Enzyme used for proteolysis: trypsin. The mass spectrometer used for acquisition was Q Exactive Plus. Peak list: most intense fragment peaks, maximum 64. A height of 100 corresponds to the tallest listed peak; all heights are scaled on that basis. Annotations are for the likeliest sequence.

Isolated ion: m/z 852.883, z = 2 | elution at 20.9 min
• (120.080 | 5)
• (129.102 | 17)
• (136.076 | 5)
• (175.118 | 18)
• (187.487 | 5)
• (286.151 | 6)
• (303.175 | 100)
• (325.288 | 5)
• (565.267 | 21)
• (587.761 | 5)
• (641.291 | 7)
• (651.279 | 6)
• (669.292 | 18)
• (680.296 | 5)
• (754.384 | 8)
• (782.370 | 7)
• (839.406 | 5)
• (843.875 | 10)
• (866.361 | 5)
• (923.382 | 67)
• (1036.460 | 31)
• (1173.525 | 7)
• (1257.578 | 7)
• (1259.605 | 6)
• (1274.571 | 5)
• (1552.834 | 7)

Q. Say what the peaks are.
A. 175.118 -> y1, 303.175 -> y2, 565.267 -> y4, 680.296 -> y5, 866.361 -> y7, 923.382 -> y8, 1036.460 -> y9, 1173.525 -> y10, 1274.571 -> y11, 669.292 -> b7, 782.370 -> b8, 839.406 -> b9, 286.151 -> y2-NH3, 651.279 -> b7-H2O, 754.384 -> a8, 843.875 -> prec-H2O 2+, 120.080 -> imm(F)

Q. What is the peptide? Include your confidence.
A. ATSGNTHLGGEDFDQR
Assignment confidence: 0.99

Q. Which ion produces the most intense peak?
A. That's y2 at m/z 303.175, in other words the last 2 residues (QR), charge 1+.